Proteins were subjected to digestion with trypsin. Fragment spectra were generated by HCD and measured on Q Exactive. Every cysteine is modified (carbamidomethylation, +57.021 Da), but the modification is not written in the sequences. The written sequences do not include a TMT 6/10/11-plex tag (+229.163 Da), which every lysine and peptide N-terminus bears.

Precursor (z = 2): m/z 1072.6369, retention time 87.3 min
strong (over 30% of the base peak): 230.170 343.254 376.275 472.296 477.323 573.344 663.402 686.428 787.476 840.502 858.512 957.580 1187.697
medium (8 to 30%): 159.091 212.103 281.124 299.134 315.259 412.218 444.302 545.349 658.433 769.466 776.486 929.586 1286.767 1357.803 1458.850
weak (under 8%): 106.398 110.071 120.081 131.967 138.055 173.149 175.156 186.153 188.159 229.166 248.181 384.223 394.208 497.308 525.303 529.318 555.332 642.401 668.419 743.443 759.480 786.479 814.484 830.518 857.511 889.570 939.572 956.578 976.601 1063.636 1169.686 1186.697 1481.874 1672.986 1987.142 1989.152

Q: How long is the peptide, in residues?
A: 15 residues.

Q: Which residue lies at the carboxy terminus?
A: K, that is, lysine.

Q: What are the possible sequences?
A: LETLTAVPNSLLWTK
How sure: confident, 99%
Next best: none

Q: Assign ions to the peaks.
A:
* 159.091 = imm(W)
* 212.103 = int(PN)
* 230.170 = whole tag
* 281.124 = int(PNS-H2O)
* 299.134 = int(PNS)
* 315.259 = a1
* 343.254 = b1
* 376.275 = y1
* 412.218 = int(PNSL)
* 444.302 = a2
* 472.296 = b2
* 477.323 = y2
* 525.303 = int(PNSLL)
* 545.349 = a3
* 555.332 = b3-H2O
* 573.344 = b3
* 658.433 = a4
* 663.402 = y3
* 668.419 = b4-H2O
* 686.428 = b4
* 759.480 = a5
* 769.466 = b5-H2O
* 776.486 = y4
* 787.476 = b5
* 830.518 = a6
* 840.502 = b6-H2O
* 858.512 = b6
* 889.570 = y5
* 929.586 = a7
* 939.572 = b7-H2O
* 957.580 = b7
* 976.601 = y6
* 1063.636 = precursor-H2O 2+
* 1169.686 = y8-H2O
* 1187.697 = y8
* 1286.767 = y9
* 1357.803 = y10
* 1458.850 = y11
* 1481.874 = b12
* 1672.986 = y13